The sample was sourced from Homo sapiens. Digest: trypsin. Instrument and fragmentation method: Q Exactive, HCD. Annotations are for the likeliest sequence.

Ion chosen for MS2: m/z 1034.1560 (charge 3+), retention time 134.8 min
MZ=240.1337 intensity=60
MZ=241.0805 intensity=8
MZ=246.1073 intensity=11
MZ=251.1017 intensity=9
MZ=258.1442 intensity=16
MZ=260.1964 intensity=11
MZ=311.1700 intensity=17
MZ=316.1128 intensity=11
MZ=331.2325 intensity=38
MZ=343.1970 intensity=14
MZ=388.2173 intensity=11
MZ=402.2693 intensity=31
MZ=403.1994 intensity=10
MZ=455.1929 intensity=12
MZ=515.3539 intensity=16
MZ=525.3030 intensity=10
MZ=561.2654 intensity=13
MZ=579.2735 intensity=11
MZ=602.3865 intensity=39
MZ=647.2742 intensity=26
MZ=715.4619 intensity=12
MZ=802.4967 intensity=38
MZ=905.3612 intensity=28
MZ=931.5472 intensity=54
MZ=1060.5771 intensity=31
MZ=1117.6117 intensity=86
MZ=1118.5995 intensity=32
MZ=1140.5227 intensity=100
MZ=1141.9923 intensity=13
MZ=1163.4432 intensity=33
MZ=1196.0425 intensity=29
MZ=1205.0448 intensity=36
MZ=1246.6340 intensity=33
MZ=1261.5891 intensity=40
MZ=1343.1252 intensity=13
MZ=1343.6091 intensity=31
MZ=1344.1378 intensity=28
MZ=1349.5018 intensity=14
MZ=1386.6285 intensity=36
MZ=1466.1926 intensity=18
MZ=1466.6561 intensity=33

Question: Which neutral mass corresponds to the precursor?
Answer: Take the m/z, subtract 1.00728, multiply what remains by 3, and you get 3099.446 Da.

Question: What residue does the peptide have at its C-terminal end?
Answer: K, lysine.

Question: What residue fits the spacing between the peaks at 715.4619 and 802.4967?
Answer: The spacing of 87.0348 matches serine (S), whose residue mass is 87.0320.

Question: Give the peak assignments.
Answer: [(240.1337, "b3-H2O"), (246.1073, "SAS internal"), (251.1017, "SY internal"), (258.1442, "b3"), (260.1964, "y2"), (311.1700, "b4-H2O"), (316.1128, "EEG internal"), (331.2325, "y3"), (343.1970, "SLAA internal"), (402.2693, "y4"), (515.3539, "y5"), (561.2654, "b6-H2O"), (579.2735, "b6"), (602.3865, "y6"), (647.2742, "PDRYD internal"), (715.4619, "y7"), (802.4967, "y8"), (931.5472, "y9"), (1060.5771, "y10"), (1117.6117, "y11"), (1140.5227, "y20(2+)"), (1196.0425, "y21-H2O(2+)"), (1205.0448, "y21(2+)"), (1246.6340, "y12"), (1261.5891, "y22(2+)"), (1343.1252, "y23(2+)"), (1386.6285, "y24(2+)")]

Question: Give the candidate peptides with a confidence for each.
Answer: GLSASYLEPDRYDEEEEGEESISLAAIK
Confidence in the match: near certain

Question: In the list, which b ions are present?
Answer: b3 and b6.

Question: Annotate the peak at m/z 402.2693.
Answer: The peak at m/z 402.2693 comes from y4, that is, the last 4 residues (AAIK), charge 1+.

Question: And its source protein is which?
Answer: RNA polymerase-associated protein LEO1 (LEO1, Q8WVC0), residues 564 to 591.

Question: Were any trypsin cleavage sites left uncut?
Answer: Yes, 1: after R11.